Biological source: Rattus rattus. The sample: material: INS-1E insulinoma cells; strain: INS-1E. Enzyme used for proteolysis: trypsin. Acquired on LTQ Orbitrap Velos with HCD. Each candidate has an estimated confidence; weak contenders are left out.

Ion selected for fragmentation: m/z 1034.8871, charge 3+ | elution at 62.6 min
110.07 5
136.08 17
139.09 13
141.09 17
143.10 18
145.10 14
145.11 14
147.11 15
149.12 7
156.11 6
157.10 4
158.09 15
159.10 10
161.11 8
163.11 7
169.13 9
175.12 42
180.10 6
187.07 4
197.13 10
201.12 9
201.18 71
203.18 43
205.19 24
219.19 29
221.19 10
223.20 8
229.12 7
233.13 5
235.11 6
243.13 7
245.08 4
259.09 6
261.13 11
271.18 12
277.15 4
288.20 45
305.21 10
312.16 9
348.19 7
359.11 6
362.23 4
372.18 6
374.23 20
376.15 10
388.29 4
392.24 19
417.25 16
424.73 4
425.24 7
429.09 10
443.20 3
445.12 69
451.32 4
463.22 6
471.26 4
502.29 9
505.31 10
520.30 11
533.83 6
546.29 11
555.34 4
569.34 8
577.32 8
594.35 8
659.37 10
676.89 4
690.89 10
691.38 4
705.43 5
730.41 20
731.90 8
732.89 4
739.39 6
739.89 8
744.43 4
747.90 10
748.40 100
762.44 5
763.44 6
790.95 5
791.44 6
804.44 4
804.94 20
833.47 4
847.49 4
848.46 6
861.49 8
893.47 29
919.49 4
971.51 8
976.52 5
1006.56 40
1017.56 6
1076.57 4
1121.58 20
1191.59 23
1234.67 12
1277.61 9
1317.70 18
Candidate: [iTRAQ8plex]-SQGK[iTRAQ8plex]GAGGEDLIM[Oxidation]LDIYAIEELR
Reliability: firm
Not ruled out: none in contention
Modifications: an iTRAQ 8-plex tag on the N-terminus, an iTRAQ 8-plex tag on K4 and oxidation on M13
Molecular formula: C121[13C]14H224N34[15N]2O44S
Monoisotopic mass: 3101.6528 Da
Precursor mass error: -4.3 ppm
Explained intensity: 51%
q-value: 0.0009
From protein: Alanine--tRNA ligase, cytoplasmic (Aars1, P50475)
Protein positions: 452-474
Observed mass: 3101.639 Da
Fragment ions: y1 +R (175.12), y2 +L (288.20), y3 +E (417.25), y4 +E (546.29), y5 +I (659.37), y6 +A (730.41), y7 +Y (893.47), y8 +I (1006.56), y9 +D (1121.58), y10 +L (1234.67), y12²⁺ +IM[Oxidation] (747.90), y13²⁺ +L (804.44), b1 +[iTRAQ8plex]-S (392.24), b2 +Q (520.30), b3 +G (577.32), b4²⁺ +K[iTRAQ8plex] (505.31), b5²⁺ +G (533.83), b6²⁺ +A (569.34), b9²⁺ +GGE (690.89), b10²⁺ +D (748.40), b11²⁺ +L (804.94), b12²⁺ +I (861.49), y1-NH3 (158.09), y2-NH3 (271.18), y11-CH4SO (1317.70), b2-H2O (502.29), b10-H2O²⁺ (739.39), b10-NH3²⁺ (739.89), internal GE (187.07), internal DL-CO (201.12), internal DL (229.12), internal IM[Oxidation]-CO (233.13), internal YA (235.11), internal IE (243.13), internal ED (245.08), internal EE (259.09), internal IM[Oxidation] (261.13), internal IY (277.15), internal IYA (348.19), internal GGED (359.11), internal IEE (372.18), internal M[Oxidation]LD (376.15), internal DIYA (463.22), imm Y (136.08), whole tag (305.21), b9²⁺ M+1 (691.38)